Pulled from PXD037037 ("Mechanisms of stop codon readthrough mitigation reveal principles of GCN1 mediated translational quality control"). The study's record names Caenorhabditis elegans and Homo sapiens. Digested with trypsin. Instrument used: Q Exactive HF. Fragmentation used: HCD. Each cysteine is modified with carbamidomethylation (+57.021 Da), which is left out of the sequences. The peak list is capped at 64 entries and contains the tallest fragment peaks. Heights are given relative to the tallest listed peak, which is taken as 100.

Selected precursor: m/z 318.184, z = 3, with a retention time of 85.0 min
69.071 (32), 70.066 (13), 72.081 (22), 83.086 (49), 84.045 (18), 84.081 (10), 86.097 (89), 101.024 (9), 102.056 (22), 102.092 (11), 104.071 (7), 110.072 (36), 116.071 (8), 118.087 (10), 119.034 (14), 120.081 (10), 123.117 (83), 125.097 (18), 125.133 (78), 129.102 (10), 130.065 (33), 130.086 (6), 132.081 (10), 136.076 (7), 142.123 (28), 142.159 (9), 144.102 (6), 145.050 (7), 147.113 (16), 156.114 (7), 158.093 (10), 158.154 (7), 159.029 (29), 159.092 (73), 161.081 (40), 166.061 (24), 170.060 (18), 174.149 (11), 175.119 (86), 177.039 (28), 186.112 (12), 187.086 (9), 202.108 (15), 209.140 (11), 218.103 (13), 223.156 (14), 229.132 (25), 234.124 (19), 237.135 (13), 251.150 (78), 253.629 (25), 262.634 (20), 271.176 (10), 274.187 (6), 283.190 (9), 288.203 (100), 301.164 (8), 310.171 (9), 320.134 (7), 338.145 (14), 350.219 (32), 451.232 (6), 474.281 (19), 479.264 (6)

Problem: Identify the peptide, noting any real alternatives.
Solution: LHVEWLR, probability 95%

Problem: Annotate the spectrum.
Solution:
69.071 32 unknown
70.066 13 unknown
72.081 22 imm(V)
83.086 49 unknown
84.045 18 imm(E-H2O)
84.081 10 unknown
86.097 89 imm(L/I)
101.024 9 unknown
102.056 22 imm(E)
102.092 11 unknown
104.071 7 unknown
110.072 36 imm(H)
116.071 8 unknown
118.087 10 unknown
119.034 14 unknown
120.081 10 unknown
123.117 83 unknown
125.097 18 unknown
125.133 78 unknown
129.102 10 unknown
130.065 33 unknown
130.086 6 unknown
132.081 10 unknown
136.076 7 unknown
142.123 28 unknown
142.159 9 unknown
144.102 6 unknown
145.050 7 unknown
147.113 16 unknown
156.114 7 unknown
158.093 10 y1-NH3
158.154 7 unknown
159.029 29 unknown
159.092 73 imm(W)
161.081 40 unknown
166.061 24 unknown
170.060 18 unknown
174.149 11 unknown
175.119 86 y1
177.039 28 unknown
186.112 12 unknown
187.086 9 unknown
202.108 15 unknown
209.140 11 internal HV-CO
218.103 13 unknown
223.156 14 a2
229.132 25 y3-NH3++
234.124 19 unknown
237.135 13 internal HV
251.150 78 b2
253.629 25 unknown
262.634 20 unknown
271.176 10 y2-NH3
274.187 6 unknown
283.190 9 unknown
288.203 100 y2
301.164 8 unknown
310.171 9 unknown
320.134 7 unknown
338.145 14 unknown
350.219 32 b3
451.232 6 unknown
474.281 19 y3
479.264 6 b4

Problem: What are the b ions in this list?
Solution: b2, b3 and b4.

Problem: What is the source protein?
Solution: Kettin homolog (ketn-1, V6CLP5, Caenorhabditis elegans), residues 3854 to 3860.